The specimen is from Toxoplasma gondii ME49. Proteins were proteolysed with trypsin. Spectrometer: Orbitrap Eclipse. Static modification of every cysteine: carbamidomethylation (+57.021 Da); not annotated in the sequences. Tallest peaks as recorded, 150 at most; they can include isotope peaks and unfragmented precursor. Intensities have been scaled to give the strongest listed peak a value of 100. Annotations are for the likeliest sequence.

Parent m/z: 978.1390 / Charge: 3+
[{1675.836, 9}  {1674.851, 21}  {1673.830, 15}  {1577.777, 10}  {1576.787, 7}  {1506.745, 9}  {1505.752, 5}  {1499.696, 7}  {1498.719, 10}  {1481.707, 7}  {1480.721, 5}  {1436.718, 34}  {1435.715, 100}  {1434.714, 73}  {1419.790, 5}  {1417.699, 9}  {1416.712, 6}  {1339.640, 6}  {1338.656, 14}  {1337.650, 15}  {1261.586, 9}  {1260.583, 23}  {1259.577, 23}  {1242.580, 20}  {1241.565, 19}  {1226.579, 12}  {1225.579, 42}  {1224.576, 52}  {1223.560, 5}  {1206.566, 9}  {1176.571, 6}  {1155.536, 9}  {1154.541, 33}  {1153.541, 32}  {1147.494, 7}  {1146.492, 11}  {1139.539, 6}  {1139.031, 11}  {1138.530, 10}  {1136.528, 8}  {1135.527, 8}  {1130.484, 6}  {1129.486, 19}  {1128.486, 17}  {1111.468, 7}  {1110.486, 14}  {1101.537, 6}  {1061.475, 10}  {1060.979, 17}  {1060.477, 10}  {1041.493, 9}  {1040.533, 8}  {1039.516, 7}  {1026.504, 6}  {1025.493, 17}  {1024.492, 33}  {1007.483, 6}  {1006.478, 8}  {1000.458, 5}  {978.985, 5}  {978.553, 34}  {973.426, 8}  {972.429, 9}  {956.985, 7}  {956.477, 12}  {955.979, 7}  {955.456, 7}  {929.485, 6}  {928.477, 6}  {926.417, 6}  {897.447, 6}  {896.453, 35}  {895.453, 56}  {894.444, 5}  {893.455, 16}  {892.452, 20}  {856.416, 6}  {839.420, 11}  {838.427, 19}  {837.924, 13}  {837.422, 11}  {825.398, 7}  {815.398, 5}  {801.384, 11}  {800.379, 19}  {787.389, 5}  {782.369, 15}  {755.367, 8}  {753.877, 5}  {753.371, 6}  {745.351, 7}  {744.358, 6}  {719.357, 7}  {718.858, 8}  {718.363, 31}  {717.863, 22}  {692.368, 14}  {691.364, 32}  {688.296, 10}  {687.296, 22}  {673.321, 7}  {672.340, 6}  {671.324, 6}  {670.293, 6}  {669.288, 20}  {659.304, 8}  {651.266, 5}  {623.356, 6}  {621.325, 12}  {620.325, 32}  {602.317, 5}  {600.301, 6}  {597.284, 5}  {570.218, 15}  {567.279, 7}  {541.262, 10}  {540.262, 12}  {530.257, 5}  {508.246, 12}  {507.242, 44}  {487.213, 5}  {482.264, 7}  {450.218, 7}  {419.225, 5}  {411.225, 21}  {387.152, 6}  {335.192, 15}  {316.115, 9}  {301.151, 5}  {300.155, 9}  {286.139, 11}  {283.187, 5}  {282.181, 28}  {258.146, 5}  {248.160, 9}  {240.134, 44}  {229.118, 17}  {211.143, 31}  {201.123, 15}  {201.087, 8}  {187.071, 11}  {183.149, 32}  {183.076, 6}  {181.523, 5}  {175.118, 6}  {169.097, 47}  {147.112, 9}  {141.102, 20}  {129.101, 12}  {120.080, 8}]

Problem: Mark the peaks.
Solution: immonium F 120.08, y1-H2O 129.10, internal PA-CO 141.10, y1 147.11, internal PA 169.10, b2-H2O 183.08, internal LP-CO 183.15, internal GE 187.07, b2 201.09, internal SL 201.12, internal LP 211.14, internal PAA 240.13, y2 248.16, internal LPA 282.18, internal LPA 13C 283.19, internal LGD 286.14, internal SGGV 301.15, internal EEG 316.12, y3 335.19, b4 387.15, internal PLAE 411.23, y4 450.22, y5 507.24, y5 13C 508.25, b7-H2O 570.22, internal PLAEEG 597.28, y6-H2O 602.32, y6 620.33, y6 13C 621.33, a8 659.30, b8-H2O 669.29, b8-H2O 13C 670.29, b8 687.30, b8 13C 688.30, y7 691.36, y7 13C 692.37, y14++ 717.86, y14++ 13C 718.36, y14++ 13C2 718.86, y14++ 13C3 719.36, y15++ 753.37, y15++ 13C 753.88, b9-H2O 782.37, b9 800.38, b9 13C 801.38, y17++ 837.42, y17++ 13C 837.92, y8 838.43, y9 895.45, y9 13C 896.45, y19-H2O++ 928.48, b11 972.43, b11 13C 973.43, y10-H2O 1006.48, y10-H2O 13C 1007.48, y10 1024.49, y10 13C 1025.49, y10 13C2 1026.50, b13-H2O 1128.49, b13-H2O 13C 1129.49, b13-H2O 13C2 1130.48, y11-H2O 1135.53, y11-H2O 13C 1136.53, b13 1146.49, b13 13C 1147.49, y11 1153.54, y11 13C 1154.54, y11 13C2 1155.54, y12-H2O 1206.57, y12 1224.58, y12 13C 1225.58, y12 13C2 1226.58, b14-H2O 1241.57, b14 1259.58, b14 13C 1260.58, b14 13C2 1261.59, y13 1337.65, y13 13C 1338.66, y14-H2O 1416.71, y14-NH3 1417.70, y14 1434.71, y14 13C 1435.72, y14 13C2 1436.72, b17 1498.72, y15 1505.75, y15 13C 1506.75, y16 1576.79, y17 1673.83

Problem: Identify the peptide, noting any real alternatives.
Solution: EAGESGGVLGDSSLPAAPLAEEGFALGDSTK 0.99